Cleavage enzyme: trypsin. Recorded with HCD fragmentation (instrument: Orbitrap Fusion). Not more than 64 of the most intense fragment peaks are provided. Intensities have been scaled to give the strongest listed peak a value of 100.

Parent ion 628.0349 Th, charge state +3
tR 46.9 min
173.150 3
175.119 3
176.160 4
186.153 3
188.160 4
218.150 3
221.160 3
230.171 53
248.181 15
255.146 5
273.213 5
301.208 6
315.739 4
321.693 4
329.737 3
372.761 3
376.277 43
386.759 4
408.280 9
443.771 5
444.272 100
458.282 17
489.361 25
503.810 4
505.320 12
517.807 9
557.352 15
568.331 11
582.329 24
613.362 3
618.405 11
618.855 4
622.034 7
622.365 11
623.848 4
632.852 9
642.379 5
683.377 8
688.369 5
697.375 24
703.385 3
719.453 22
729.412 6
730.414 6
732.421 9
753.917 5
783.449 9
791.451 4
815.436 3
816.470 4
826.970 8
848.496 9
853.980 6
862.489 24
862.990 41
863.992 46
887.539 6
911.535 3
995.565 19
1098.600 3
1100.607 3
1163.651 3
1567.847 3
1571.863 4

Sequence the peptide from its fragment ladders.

The precursor, m/z 628.0349 with charge state 3+, has neutral mass 1881.083 Da.

The y ladder begins at 19.018 (water plus a proton) and is read from the C-terminus:
y1 376.277: +357.259 = K(+229.16)
y2 489.361: +113.084 = L/I
y3 618.405: +129.044 = E
y4 719.453: +101.048 = T
y5 848.496: +129.043 = E
y6 995.565: +147.069 = F
Taking the last y ion from MH+ leaves 886.53 = a stretch of undetermined residues

b ladder, starting at 1.007 for a proton, read from the N-terminus:
b1 301.208: +300.201 = A with the terminal +229.16
b ion 887.539: +586.331 = a stretch of undetermined residues
b ion 1163.651: +276.112 = possibly E + F

Putting the steps together: [TMT6plex]-A[586.331 Da]FETELK[TMT6plex]. This is not a full sequence. Mass does not tell L from I, so L stands for either.

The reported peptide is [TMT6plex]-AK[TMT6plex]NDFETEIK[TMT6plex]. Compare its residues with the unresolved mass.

586.331 = K[TMT6plex]ND (calculated 586.328)
Whole peptide: calculated 1881.082 Da, measured 1881.083.

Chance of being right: 0.99
Peak annotations:
230.17 intact tag
273.21 a1
301.21 b1
329.74 b2++
376.28 y1
386.76 b3++
444.27 b4++
489.36 y2
517.81 b5++
582.33 b6++
618.41 y3
622.03 parent-H2O+++
622.37 parent-NH3+++
623.85 b7-H2O++
632.85 b7++
688.37 b8-H2O++
697.38 b8++
719.45 y4
753.92 b9++
791.45 y9++
848.50 y5
887.54 b4
995.57 y6
1163.65 b6